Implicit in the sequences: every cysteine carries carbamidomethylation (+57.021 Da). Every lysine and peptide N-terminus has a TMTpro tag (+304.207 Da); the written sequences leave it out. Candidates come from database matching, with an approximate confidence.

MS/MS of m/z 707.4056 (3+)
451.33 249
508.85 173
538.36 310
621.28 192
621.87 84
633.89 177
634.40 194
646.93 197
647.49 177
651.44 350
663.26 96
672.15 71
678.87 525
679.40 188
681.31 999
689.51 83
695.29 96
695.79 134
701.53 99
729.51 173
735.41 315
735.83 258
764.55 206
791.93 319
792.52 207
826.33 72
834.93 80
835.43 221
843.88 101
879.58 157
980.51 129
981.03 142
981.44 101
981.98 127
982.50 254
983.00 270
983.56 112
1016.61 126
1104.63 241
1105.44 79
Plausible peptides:
* AVLECAGVHDILSK (fairly confident)
Modifications: only the fixed ones
Formula: C81[13C]14H160N20[15N]4O27S
Theoretical neutral mass: 2119.1957 Da
Precursor mass error: -0.3 ppm
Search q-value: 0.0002
Protein's organism: Streptomyces formicae
Assigned peaks:
m/z 451.33: y1
m/z 538.36: y2
m/z 651.44: y3
m/z 764.55: y4
m/z 879.58: y5
m/z 1016.61: y6
m/z 508.85: y6^2
m/z 1104.63: b8
m/z 621.28: b9^2
m/z 678.87: b10^2
m/z 735.41: b11^2
m/z 791.93: b12^2
m/z 835.43: b13^2
m/z 634.40: y3-NH3
m/z 826.33: b13-H2O^2
m/z 689.51: a4
m/z 701.53: prec-H2O^3
m/z 1105.44: b8+i

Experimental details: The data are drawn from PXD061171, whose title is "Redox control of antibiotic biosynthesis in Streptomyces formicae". The sample under study is from Streptomyces formicae. Experimental condition: material: whole-cell biomass; medium: SFM agar; time: 5 days growth. Cleaved with trypsin. Instrument and fragmentation method: Orbitrap Eclipse, CID. Fragments were measured at unit resolution, so match them within 0.5 m/z.